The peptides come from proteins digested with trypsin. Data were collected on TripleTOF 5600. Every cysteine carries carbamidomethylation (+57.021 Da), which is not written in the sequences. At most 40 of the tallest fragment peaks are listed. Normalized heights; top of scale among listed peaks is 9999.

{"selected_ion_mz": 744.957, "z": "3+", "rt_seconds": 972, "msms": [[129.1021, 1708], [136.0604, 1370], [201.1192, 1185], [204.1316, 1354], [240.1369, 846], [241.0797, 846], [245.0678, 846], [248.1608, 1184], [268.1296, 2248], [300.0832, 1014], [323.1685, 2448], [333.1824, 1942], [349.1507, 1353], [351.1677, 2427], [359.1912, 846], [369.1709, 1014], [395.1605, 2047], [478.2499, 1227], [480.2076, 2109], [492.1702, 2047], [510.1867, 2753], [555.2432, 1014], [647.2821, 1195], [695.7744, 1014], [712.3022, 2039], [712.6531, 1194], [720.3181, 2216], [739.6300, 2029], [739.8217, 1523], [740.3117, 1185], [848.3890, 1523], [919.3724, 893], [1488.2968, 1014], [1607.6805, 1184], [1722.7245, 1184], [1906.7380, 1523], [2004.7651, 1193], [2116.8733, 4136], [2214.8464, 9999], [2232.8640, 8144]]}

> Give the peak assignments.
204.1316,y2 +GK
333.1824,y3 +E
720.3181,y6 +EEE
848.3890,y7 +K
739.8217,y12++
1607.6805,y13 +E
1722.7245,y14 +D
919.3724,y15++ +D
2004.7651,y16 +S[+79.9663]
129.1021,y1-H2O
1906.7380,y16-H3PO4
712.3022,prec-H3PO4+++

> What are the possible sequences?
1. EVS[+79.9663]DDEEDEEKKEEEEGK - 0.99

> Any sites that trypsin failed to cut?
Number missed: 2, directly after K11 and K12.

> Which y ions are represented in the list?
y2, y3, y6, y7, y12, y13, y14, y15 and y16.

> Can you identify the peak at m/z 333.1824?
It is y3 at m/z 333.1824: the last 3 residues (EGK), charge 1+.